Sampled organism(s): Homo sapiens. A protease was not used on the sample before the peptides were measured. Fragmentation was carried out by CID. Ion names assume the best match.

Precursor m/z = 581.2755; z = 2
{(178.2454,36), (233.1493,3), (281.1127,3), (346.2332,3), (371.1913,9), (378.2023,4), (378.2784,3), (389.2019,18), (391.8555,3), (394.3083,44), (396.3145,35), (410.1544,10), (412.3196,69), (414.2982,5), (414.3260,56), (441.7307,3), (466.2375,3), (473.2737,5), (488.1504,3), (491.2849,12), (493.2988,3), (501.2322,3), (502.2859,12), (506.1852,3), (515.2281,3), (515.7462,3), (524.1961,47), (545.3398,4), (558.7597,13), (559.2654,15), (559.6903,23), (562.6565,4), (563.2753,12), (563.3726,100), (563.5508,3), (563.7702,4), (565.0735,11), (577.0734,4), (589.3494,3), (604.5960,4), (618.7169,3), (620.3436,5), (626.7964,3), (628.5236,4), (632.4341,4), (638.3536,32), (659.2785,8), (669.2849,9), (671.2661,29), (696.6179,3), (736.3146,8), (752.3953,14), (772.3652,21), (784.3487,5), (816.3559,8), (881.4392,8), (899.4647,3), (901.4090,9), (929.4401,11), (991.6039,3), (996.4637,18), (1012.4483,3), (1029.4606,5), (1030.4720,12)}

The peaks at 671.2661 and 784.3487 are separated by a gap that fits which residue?
Observed 113.0826, residue mass 113.0841, matched to leucine or isoleucine (L/I).

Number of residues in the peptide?
9 residues long.

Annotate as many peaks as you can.
281.1127 [y2], 410.1544 [y3], 524.1961 [y4], 671.2661 [y5], 784.3487 [y6], 378.2023 [b3], 491.2849 [b4], 638.3536 [b5], 752.3953 [b6], 881.4392 [b7], 996.4637 [b8], 506.1852 [y4-H2O], 473.2737 [b4-H2O], 620.3436 [b5-H2O]

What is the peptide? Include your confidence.
IYTIFNEDF, 99%

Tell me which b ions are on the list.
b3, b4, b5, b6, b7 and b8.

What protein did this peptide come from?
5-hydroxytryptamine receptor 1F (HTR1F, P30939), residues 346 to 354.

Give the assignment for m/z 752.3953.
The ion b6 gives the peak at m/z 752.3953; it corresponds to the first 6 residues (IYTIFN), charge 1+.